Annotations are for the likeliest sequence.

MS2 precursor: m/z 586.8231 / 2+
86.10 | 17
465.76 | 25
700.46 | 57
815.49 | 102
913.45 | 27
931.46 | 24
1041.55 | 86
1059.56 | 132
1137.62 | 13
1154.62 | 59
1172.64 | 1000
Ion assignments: {"y5": 700.46, "y6 +D": 815.49, "y7 2+ +D": 465.76, "y8 +E": 1059.56, "b7": 913.45, "b8 +K": 1041.55, "prec": 1172.64, "immonium L/I": 86.10}
Matches:
* IEDDRQRKI | 0.99
Theoretical neutral mass: 1171.6309 Da
Precursor error: +0.6 ppm
Explained intensity: 94%
Bonds covered: 6 of 8
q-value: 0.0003
From protein: Coiled-coil domain-containing protein 66 (CCDC66, A2RUB6)
Organism: Homo sapiens
Observed mass: 1171.632 Da

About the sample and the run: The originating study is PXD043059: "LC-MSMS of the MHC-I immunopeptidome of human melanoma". Sample species: Homo sapiens. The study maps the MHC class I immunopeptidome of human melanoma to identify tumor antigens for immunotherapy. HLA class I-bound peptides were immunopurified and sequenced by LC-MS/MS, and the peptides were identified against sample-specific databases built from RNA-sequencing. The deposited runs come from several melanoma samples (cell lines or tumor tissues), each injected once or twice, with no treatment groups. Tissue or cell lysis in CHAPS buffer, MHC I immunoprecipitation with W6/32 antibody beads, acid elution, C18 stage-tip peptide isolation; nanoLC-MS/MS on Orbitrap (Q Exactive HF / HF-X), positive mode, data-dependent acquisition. Digestion enzyme: none used.